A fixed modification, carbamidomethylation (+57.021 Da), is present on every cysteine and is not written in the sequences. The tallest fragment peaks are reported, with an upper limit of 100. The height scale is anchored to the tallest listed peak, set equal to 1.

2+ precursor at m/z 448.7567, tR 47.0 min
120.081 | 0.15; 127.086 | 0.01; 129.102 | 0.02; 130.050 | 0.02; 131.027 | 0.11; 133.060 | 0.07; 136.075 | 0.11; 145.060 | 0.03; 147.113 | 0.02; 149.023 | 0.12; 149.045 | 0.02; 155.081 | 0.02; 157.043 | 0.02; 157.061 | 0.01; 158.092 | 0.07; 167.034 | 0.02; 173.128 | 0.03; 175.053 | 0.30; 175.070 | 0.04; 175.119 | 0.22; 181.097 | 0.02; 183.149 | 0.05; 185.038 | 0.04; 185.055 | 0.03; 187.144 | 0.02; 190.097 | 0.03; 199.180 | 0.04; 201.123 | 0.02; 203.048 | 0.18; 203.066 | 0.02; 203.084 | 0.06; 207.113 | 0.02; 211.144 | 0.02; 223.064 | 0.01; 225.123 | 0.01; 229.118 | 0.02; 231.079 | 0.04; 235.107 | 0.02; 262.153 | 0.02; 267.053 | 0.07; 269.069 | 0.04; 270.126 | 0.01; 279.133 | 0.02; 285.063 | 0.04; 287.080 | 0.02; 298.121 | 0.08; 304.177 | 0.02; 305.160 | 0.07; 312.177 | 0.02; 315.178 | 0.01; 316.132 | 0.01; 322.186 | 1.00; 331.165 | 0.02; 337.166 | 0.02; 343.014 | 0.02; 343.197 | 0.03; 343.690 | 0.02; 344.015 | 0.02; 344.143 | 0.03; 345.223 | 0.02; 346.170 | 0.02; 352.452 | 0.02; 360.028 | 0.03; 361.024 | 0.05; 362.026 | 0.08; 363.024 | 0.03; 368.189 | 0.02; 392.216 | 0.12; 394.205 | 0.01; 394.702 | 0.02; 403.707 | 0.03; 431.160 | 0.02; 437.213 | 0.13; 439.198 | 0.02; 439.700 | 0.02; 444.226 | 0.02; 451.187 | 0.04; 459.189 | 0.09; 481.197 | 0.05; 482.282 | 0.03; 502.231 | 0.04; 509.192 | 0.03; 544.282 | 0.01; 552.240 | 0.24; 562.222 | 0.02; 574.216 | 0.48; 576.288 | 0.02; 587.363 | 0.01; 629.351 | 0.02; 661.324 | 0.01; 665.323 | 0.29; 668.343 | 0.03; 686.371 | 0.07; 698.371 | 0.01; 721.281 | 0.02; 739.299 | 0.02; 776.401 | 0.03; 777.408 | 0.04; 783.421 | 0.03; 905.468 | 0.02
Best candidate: LPGFHGLR
ID confidence: secure, 99%
Elemental formula: C42H65N13O9 | Monoisotopic mass: 895.5028 Da | Explained intensity: 15% | Bond coverage: 7 of 7 | Protein's organism: Homo sapiens | Order not fixed by the main ion series: none
Annotated peaks: 175.119 (y1), 120.081 (immonium F), 392.216 (y7(2+)), 686.371 (y6), 305.160 (b6(2+)), 158.092 (y1-NH3), 183.149 (a2), 482.282 (y4), 783.421 (y7), 211.144 (b2), 345.223 (y3), 343.690 (y6(2+)), 629.351 (y5), 315.178 (y5(2+))

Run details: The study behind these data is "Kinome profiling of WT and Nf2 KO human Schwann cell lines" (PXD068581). This sample is of Homo sapiens origin. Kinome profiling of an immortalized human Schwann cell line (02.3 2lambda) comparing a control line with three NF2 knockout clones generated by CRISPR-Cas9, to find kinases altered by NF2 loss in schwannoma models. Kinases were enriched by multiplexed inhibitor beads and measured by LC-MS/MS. Sample details: strain: hTERT ipn02.3 2lambda Schwann cell line; material: cultured Schwann cells; genotype: NF2 knockout; clone: NF2 knockout clone 3; medium: DMEM with 10% fetal bovine serum; extract: multiplexed kinase inhibitor bead (MIB) enrichment. Digestion of the proteins employed trypsin. Precursors were fragmented using HCD; instrument: Q Exactive HF.